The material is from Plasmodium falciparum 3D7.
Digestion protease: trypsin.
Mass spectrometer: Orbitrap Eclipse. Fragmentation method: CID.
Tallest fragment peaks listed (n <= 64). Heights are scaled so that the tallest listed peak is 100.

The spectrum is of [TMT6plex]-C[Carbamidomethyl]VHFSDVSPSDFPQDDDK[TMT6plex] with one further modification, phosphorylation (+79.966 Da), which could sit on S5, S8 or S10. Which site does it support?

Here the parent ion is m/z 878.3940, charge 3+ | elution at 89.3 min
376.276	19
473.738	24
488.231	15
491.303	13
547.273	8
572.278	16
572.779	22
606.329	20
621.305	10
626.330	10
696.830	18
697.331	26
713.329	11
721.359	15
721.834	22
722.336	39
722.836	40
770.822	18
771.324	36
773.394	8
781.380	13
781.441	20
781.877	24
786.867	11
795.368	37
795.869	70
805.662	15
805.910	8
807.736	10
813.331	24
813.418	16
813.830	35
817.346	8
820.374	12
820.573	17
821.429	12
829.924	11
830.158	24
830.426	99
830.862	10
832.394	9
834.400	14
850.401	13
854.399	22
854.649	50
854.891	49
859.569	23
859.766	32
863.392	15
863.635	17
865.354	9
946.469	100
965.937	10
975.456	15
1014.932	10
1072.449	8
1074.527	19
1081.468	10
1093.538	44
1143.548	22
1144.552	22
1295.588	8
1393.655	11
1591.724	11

y10^2 at 696.830 and y9 at 1295.588 will fit S8 but will not fit S10. A fit to b6^2 at 488.231, b6 at 975.456 and b7 at 1074.527 is obtained with S8 and not with S5. It sits on S8: [TMT6plex]-C[Carbamidomethyl]VHFSDVS[Phospho]PSDFPQDDDK[TMT6plex].

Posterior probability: 99%
Fragment matches: 376.28 -> y1, 491.30 -> y2, 606.33 -> y3, 721.36 -> y4, 946.47 -> y6, 473.74 -> y6^2, 1093.54 -> y7, 547.27 -> y7^2, 1295.59 -> y9, 696.83 -> y10^2, 626.33 -> b3, 773.39 -> b4, 975.46 -> b6, 488.23 -> b6^2, 1074.53 -> b7, 770.82 -> b11^2, 832.39 -> y5-NH3, 771.32 -> y11-H2O^2, 1143.55 -> b8-H3PO4, 572.28 -> b8-H3PO4^2, 721.83 -> b11-H3PO4^2, 795.37 -> b12-H3PO4^2, 572.78 -> b8-H3PO4^2 13C, 697.33 -> y10^2 13C, 795.87 -> b12-H3PO4^2 13C, 1144.55 -> b8-H3PO4 13C